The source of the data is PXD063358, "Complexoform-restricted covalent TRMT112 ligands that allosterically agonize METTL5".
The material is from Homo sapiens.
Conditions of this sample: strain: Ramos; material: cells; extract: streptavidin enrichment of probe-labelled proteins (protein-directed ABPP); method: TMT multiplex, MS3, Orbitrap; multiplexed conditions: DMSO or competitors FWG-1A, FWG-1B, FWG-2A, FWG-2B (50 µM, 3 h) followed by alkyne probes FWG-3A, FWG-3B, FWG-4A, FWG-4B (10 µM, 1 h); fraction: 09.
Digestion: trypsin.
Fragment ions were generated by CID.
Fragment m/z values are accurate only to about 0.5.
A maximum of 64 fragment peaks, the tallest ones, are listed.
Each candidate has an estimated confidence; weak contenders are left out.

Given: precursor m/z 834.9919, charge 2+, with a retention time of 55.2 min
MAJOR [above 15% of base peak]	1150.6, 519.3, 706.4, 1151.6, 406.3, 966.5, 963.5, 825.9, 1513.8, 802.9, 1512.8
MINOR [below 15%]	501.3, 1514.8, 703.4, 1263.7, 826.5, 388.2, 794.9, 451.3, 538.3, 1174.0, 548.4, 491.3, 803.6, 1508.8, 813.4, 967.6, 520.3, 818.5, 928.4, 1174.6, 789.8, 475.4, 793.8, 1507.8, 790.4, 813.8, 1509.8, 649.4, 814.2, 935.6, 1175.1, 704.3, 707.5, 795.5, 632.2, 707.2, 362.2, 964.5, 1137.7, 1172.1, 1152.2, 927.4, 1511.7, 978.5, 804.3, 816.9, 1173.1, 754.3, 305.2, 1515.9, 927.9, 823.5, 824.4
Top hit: [TMTpro]-TIPSPYPASK[TMTpro] [99%]
Mods: a TMTpro tag on the N-terminus and a TMTpro tag on K10
Chemical formula: C65[13C]14H127N13[15N]4O21
Theoretical neutral mass: 1667.9744 Da
Cleavages seen: 6 of 9
Protein's organism: Homo sapiens
Precursor neutral mass: 1667.969 Da
Residues the ladder does not order: P3-S4, P5-Y6, P7-A8
Peaks accounted for: b1+ 406.3 | y1+ 451.3 | a2+ 491.3 | b2-H2O+ 501.3 | b2+ 519.3 | y2+ 538.3 | y9++ 632.2 | b4+ 703.4 | b4+ M+1 704.3 | y4+ 706.4 | parent-H2O++ 825.9 | a6+ 935.6 | b6+ 963.5 | b6+ M+1 964.5 | y6+ 966.5 | y6+ M+1 967.6 | y8+ 1150.6 | y8+ M+1 1151.6 | y9+ 1263.7